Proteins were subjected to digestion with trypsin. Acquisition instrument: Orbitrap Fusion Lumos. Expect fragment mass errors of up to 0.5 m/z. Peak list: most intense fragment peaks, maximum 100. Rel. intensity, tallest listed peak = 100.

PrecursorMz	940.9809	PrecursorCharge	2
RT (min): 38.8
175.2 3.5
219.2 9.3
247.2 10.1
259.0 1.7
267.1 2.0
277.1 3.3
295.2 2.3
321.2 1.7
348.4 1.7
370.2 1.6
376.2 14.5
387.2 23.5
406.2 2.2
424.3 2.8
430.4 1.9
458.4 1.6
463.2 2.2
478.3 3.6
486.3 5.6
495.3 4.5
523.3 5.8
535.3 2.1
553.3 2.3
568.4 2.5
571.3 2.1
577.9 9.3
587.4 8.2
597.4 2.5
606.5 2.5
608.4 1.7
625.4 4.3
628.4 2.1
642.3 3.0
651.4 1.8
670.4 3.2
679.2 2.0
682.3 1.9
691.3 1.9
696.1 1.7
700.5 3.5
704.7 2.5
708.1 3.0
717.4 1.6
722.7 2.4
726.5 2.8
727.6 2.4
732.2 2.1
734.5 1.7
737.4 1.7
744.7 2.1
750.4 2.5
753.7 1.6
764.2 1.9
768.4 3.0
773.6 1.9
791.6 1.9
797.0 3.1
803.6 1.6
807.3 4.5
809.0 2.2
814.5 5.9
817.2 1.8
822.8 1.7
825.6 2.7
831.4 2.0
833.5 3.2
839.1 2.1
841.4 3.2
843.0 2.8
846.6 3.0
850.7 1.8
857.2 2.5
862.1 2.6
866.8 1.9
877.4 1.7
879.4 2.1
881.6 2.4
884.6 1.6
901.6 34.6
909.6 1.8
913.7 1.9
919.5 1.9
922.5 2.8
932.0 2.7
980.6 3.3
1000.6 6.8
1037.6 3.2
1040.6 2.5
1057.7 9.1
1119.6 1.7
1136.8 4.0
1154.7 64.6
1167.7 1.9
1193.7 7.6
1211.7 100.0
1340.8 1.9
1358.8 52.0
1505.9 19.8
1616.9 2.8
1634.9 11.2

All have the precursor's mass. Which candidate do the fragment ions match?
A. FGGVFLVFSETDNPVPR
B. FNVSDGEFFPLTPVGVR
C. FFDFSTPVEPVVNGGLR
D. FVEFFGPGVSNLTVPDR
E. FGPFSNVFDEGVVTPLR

Answer D: FVEFFGPGVSNLTVPDR.

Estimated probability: 0.99
Peak identities:
ion	m/z
y12	1211.7
y11	1154.7
y13	1358.8
y8	901.6
y3	387.2
y14	1505.9
b3	376.2
y15	1634.9
b2	247.2
y11^2	577.9
a2	219.2
y10	1057.7
y5	587.4
y12-H2O	1193.7
y9	1000.6
y7	814.5
b4	523.3
y4	486.3
a4	495.3
y1	175.2
y6	700.5
b9	980.6
b5	670.4
a5	642.3
y15-H2O	1616.9
prec-H2O^2	932.0
y10-NH3	1040.6
y12^2	606.5
b8	881.6